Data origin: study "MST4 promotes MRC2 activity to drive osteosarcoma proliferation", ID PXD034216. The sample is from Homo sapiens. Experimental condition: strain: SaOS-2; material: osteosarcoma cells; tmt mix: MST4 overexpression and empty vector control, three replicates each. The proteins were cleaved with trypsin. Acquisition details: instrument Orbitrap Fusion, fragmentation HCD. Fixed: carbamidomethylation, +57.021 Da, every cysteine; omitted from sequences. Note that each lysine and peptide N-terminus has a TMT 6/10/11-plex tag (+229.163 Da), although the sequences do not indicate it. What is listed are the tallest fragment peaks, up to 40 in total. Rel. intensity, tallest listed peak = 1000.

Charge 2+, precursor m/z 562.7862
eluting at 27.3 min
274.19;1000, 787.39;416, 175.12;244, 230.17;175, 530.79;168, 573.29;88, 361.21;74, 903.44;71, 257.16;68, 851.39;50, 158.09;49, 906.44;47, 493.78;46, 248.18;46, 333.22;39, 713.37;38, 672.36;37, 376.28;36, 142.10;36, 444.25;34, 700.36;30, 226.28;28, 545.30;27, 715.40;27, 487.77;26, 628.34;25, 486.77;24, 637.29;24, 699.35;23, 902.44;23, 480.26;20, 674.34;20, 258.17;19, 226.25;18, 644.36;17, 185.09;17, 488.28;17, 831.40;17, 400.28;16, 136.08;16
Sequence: MM(ox)EVDVR 0.95
Molecular formula: C43[13C]4H82N11[15N]O15S2 | Mass error: +0.9 ppm | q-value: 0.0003 | From protein: Sphingosine-1-phosphate lyase 1 (SGPL1, O95470) | Location: 264-270 | Precursor neutral mass: 1123.558 Da | Order not shown by the fragments: M2-E3, V4-D5
Ions assigned: 175.12 (y1) | 274.19 (y2) | 488.28 (y4) | 361.21 (b1) | 637.29 (b3) | 851.39 (b5) | 158.09 (y1-NH3) | 257.16 (y2-NH3) | 700.36 (y6-CH4SO) | 444.25 (b2-CH4SO) | 573.29 (b3-CH4SO) | 672.36 (b4-CH4SO) | 787.39 (b5-CH4SO) | 333.22 (a1) | 530.79 (parent-CH4SO++) | 230.17 (cleaved tag)